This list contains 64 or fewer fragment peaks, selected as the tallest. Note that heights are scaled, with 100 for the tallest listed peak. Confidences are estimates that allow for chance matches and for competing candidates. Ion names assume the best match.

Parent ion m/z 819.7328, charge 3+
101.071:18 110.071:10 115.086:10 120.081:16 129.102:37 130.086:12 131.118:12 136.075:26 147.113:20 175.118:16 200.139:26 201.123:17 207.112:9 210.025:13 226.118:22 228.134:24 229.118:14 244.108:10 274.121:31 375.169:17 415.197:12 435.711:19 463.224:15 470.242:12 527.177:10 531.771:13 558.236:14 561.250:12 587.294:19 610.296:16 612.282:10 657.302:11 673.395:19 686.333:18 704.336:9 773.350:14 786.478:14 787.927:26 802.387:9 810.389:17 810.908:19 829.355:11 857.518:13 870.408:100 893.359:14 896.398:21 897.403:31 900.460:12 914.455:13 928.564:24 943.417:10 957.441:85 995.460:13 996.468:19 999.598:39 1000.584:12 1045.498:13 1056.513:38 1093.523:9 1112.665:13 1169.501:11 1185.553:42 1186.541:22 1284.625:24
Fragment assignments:
- imm(Q), 101.071
- imm(F), 120.081
- imm(Y), 136.075
- y1, 175.118
- b2, 274.121
- b3, 375.169
- y7++, 435.711
- y4, 463.224
- b4-H2O, 470.242
- int(PSNMQ), 558.236
- b10++, 587.294
- y5, 610.296
- int(PSNMQV), 657.302
- y6, 773.350
- y7, 870.408
- y8, 957.441
- y9, 1056.513
- y10, 1185.553
- y11, 1284.625
Likeliest peptide: IC(+57.02)TIKPSNMQVEVSPYFSNSR
Chance of being right: 99%
Modified residues: carbamidomethylation on C2
Error: -2.5 ppm
Explained intensity: 42%
Precursor neutral mass: 2456.177 Da
Residues whose order the peaks leave open: I1-C2, I4-Q10, S18-S20
Probable co-eluting peptide: YSEM(+15.99)IAAALGALKER [z=2] - b4 527.177, y6 673.395, y7 786.478, y8 857.518, y10 999.598

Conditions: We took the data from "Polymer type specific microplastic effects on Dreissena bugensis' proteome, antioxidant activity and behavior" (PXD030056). Species of origin: Dreissena rostriformis bugensis. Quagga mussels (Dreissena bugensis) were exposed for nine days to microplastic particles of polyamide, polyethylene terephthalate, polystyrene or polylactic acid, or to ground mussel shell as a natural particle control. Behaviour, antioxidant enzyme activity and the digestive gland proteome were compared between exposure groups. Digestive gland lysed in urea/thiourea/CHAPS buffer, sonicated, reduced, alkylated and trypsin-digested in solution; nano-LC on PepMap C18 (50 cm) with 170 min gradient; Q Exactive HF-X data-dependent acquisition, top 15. Recorded for this sample: material: digestive gland. Proteins were proteolysed with trypsin. Spectrometer: Q Exactive HF-X.